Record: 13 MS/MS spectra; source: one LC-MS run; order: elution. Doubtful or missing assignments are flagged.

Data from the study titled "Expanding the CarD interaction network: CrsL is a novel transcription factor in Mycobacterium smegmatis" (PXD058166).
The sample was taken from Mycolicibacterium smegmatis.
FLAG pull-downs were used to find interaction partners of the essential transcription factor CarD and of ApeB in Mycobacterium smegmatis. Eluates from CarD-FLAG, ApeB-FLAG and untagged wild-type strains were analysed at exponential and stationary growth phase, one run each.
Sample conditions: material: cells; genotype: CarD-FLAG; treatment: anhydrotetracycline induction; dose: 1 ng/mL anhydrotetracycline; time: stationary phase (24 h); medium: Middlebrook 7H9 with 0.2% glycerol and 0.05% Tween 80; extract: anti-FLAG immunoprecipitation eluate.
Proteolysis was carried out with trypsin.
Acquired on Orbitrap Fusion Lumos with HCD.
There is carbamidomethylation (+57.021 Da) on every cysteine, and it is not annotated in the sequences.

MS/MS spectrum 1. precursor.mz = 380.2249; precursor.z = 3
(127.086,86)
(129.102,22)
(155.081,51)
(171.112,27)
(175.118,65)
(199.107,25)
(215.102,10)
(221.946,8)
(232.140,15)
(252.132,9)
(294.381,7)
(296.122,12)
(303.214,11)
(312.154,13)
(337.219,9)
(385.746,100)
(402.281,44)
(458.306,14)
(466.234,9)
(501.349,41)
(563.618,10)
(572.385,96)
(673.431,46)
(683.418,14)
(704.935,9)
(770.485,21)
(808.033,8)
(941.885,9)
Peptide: GPVDPTAVVKR [99%]
Share of listed intensity explained: 82%
Cleavages seen: 8 of 10
Residues whose order the peaks leave open: G1-P2, V3-D4
Ion assignments: a2+ at 127.086, b2+ at 155.081, internal-AV at 171.112, y1+ at 175.118, internal-PT at 199.107, internal-VD at 215.102, y2+ at 303.214, internal-PVD at 312.154, y6++ at 337.219, y7++ at 385.746, y3+ at 402.281, y4+ at 501.349, y5+ at 572.385, y6+ at 673.431, y7+ at 770.485

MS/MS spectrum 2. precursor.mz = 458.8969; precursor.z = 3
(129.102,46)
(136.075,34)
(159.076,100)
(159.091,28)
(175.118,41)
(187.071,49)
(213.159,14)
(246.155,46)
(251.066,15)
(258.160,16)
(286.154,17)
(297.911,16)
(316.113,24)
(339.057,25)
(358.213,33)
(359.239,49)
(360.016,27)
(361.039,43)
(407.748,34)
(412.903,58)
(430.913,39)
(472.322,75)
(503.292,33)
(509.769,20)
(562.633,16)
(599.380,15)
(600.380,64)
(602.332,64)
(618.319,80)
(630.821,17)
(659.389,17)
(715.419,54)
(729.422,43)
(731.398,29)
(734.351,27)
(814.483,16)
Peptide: DGSDWVLNGQKR [85%]
Share of listed intensity explained: 20%
Cleavages seen: 4 of 11
Residues whose order the peaks leave open: D1-W5, N8-K11
Ion assignments: immonium W at 159.091, y1+ at 175.118, y6++ at 358.213, y7++ at 407.748, y5+ at 602.332, y6+ at 715.419, y7+ at 814.483
Looks chimeric with: DAEQLIAR (2+), giving b2+ at 187.071, y2+ at 246.155, b3+ at 316.113, y3+ at 359.239, y4+ at 472.322, y5+ at 600.380, y6+ at 729.422

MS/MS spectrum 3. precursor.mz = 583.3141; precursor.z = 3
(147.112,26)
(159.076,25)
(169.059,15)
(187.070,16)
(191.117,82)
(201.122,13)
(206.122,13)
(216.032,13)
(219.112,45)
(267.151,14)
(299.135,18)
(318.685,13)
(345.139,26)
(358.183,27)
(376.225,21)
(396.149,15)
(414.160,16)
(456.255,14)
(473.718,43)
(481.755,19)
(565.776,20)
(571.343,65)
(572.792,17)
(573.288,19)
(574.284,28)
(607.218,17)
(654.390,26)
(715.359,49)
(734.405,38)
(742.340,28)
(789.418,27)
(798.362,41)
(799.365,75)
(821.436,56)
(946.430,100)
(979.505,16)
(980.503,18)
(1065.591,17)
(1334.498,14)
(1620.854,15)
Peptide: GLLDRVPPANPDEVQK [90%]
Share of listed intensity explained: 15%
Cleavages seen: 5 of 15
Residues whose order the peaks leave open: G1-L2, L3-V6, P8-N10, P11-Q15
Ion assignments: y1+ at 147.112, y6++ at 358.183, b7++ at 376.225, b6+ at 654.390, y6+ at 715.359, y14++ at 789.418

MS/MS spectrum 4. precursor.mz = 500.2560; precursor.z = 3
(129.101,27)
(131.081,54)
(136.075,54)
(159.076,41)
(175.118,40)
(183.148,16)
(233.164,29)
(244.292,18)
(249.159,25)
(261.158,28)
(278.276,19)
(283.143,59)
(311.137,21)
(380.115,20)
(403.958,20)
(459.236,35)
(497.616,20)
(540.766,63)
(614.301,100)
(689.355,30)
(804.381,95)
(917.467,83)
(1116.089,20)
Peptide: SAIFYLDEEQKR [99%]
Share of listed intensity explained: 80%
Cleavages seen: 7 of 11
Residues whose order the peaks leave open: S1-A2, E8-K11
Ion assignments: a2+ at 131.081, immonium Y at 136.075, b2+ at 159.076, y1+ at 175.118, internal-IF-CO at 233.164, internal-IF at 261.158, internal-FY-CO at 283.143, internal-FY at 311.137, y7++ at 459.236, y8++ at 540.766, y9++ at 614.301, y5+ at 689.355, y6+ at 804.381, y7+ at 917.467

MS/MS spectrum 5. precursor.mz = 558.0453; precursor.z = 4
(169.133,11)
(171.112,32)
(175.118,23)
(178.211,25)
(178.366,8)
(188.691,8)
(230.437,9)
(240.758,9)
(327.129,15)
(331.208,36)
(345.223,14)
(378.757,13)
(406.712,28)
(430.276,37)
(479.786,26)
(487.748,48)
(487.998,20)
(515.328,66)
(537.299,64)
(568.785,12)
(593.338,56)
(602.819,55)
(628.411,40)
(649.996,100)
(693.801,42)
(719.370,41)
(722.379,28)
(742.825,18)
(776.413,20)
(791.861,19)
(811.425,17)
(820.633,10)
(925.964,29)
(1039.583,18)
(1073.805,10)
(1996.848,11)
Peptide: VAQGDLTVRVPADNAEYVGVR [90%]
Share of listed intensity explained: 23%
Cleavages seen: 7 of 20
Residues whose order the peaks leave open: V1-A2, Q3-V10, P11-A15, G19-V20
Ion assignments: b2+ at 171.112, y1+ at 175.118, y3+ at 331.208, y4+ at 430.276, y5+ at 593.338, y6+ at 722.379, b10+ at 1039.583

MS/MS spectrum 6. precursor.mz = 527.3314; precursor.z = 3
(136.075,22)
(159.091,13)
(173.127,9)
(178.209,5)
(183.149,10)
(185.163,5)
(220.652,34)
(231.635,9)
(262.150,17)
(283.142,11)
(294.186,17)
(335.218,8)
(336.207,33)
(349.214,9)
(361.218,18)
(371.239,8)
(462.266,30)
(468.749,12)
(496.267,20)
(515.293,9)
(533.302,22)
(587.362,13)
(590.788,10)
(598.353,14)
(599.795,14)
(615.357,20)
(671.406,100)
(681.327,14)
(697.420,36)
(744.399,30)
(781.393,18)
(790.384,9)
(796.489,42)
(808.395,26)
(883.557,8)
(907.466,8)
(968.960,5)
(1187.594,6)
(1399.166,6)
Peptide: LKEAGVVVIPSVGLAK [90%]
Share of listed intensity explained: 35%
Cleavages seen: 4 of 15
Residues whose order the peaks leave open: L1-V6, P10-K16
Ion assignments: y7++ at 336.207, b7++ at 349.214, b6+ at 598.353, y7+ at 671.406, b7+ at 697.420, b8+ at 796.489, y9+ at 883.557
Looks chimeric with: IRTPFEYFDKGSMATVSR (4+), giving y2+ at 262.150, y3+ at 361.218, b3+ at 371.239, y4+ at 462.266, y5+ at 533.302, b5+ at 615.357, b6+ at 744.399, y8+ at 808.395, b7+ at 907.466

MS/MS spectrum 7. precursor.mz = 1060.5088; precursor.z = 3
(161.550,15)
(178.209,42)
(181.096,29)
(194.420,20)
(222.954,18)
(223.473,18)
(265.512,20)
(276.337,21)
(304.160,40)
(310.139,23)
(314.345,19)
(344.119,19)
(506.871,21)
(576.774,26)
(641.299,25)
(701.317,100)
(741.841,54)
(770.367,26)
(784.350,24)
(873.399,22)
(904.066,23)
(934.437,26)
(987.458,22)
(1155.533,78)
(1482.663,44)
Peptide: VTLSSEHEPATEVFGLPTEPGQATPQGDER [60%]
Ion assignments: y2+ at 304.160, b11++ at 576.774, b12++ at 641.299, y6+ at 701.317, y14++ at 741.841, y7-H2O+ at 784.350, y8+ at 873.399, y11+ at 1155.533, y14+ at 1482.663

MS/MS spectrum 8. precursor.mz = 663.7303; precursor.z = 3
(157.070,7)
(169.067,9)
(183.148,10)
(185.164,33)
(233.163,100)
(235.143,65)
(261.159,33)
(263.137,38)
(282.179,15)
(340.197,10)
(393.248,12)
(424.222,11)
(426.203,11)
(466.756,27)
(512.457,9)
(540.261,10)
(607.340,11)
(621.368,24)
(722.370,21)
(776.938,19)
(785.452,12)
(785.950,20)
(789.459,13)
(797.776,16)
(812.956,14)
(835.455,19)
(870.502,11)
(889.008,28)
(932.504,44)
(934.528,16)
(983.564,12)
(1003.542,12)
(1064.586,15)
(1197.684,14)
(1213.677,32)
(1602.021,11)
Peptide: LVGAAPVIAVDIKPEVLER [60%]
Ion assignments: a2+ at 185.164, y14++ at 789.459, y7+ at 870.502, y17++ at 889.008, y10+ at 1197.684
Looks chimeric with: FLYVYVNKAPNKPLAPLEAEFVK (4+), giving b2+ at 261.159, y3+ at 393.248, b3+ at 424.222, y6+ at 722.370, y7+ at 835.455, y8+ at 932.504, y9+ at 1003.542, y11+ at 1213.677

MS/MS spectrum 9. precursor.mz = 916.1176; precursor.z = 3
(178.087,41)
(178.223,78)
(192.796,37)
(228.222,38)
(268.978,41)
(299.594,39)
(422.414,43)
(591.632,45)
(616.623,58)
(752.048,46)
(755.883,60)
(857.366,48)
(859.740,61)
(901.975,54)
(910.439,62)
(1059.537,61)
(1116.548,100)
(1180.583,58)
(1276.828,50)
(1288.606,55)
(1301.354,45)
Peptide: AVDTQDTDVYKTFIGADFIEEGRR [60%]
Ion assignments: y13++ at 755.883, precursor-NH3+++ at 910.439, y19++ at 1116.548, y20++ at 1180.583, y22++ at 1288.606

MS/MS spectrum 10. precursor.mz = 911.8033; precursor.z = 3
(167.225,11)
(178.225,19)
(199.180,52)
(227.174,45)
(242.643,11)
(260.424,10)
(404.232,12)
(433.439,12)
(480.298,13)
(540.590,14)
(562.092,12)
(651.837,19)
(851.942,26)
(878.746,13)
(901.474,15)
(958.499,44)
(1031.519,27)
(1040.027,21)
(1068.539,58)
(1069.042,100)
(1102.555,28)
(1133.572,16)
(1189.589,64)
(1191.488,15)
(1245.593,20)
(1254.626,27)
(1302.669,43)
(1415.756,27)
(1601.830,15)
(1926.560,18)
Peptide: LLENQGYNVTWILSAGSNKANEGVR [90%]
Share of listed intensity explained: 75%
Cleavages seen: 11 of 24
Residues whose order the peaks leave open: E3-Q5, A15-R25
Ion assignments: a2+ at 199.180, b2+ at 227.174, y13++ at 651.837, y16++ at 851.942, y17++ at 901.474, y18++ at 958.499, b9+ at 1031.519, y19++ at 1040.027, y20++ at 1068.539, y20++ iso1 at 1069.042, y11+ at 1102.555, y12+ at 1189.589, y23-NH3++ at 1245.593, y13+ at 1302.669, y14+ at 1415.756, y15+ at 1601.830

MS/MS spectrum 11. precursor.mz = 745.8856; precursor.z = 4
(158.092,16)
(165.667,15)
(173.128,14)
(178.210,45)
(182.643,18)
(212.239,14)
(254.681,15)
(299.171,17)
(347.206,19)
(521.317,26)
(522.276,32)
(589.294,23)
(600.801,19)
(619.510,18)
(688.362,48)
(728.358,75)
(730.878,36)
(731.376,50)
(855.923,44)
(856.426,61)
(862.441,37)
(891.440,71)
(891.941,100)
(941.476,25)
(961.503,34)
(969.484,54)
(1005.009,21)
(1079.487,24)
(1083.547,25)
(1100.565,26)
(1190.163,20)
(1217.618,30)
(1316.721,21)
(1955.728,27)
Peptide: FGGIDVVVANAGVASYGSVQQVDPEAFKR [90%]
Share of listed intensity explained: 68%
Cleavages seen: 12 of 28
Residues whose order the peaks leave open: F1-V6, V8-N10, S15-Y16, G17-V19, D23-E25, A26-R29
Ion assignments: y1-NH3+ at 158.092, internal-AGVA at 299.171, internal-AFK at 347.206, y4+ at 521.317, b6+ at 589.294, y10-NH3++ at 600.801, b7+ at 688.362, y13++ at 730.878, y13++ iso1 at 731.376, y15++ at 855.923, y15++ iso1 at 856.426, y7+ at 862.441, y16++ at 891.440, y16++ iso1 at 891.941, y8+ at 961.503, y18++ at 969.484, y19++ at 1005.009, b12-NH3+ at 1083.547, b12+ at 1100.565, y10+ at 1217.618

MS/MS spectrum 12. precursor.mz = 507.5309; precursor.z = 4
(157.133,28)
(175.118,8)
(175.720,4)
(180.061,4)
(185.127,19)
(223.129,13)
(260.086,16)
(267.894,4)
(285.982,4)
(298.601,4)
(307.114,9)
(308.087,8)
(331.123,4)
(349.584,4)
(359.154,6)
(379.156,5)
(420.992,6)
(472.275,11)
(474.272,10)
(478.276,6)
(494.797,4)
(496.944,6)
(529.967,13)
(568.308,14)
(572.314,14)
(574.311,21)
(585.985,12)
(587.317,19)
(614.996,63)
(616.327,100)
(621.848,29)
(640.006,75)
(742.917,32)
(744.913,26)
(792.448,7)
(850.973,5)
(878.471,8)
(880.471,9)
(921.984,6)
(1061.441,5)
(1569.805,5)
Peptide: LASGDVNKVAEVVRDLWR [90%]
Share of listed intensity explained: 41%
Cleavages seen: 8 of 17
Residues whose order the peaks leave open: L1-A2, G4-D5, N7-K8, A10-E11, V12-W17
Ion assignments: a2+ at 157.133, y1+ at 175.118, b2+ at 185.127, internal-SGD at 260.086, internal-ASGD at 331.123, internal-SGDV at 359.154, y7++ at 472.275, y9++ at 572.314, y15+++ at 585.985, y16+++ at 614.996, y10++ at 621.848, y12++ at 742.917, y13++ at 792.448, y15++ at 878.471, y16++ at 921.984

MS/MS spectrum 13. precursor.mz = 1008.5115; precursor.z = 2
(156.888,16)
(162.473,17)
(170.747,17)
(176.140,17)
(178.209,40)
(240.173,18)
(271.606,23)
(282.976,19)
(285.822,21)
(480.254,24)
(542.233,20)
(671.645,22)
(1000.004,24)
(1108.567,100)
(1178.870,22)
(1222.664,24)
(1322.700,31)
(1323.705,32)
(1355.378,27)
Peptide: FFNGEVTLGGLTQTASAFR [60%]
Ion assignments: y4+ at 480.254, precursor-NH3++ at 1000.004, y11+ at 1108.567, y13+ at 1322.700, y13+ iso1 at 1323.705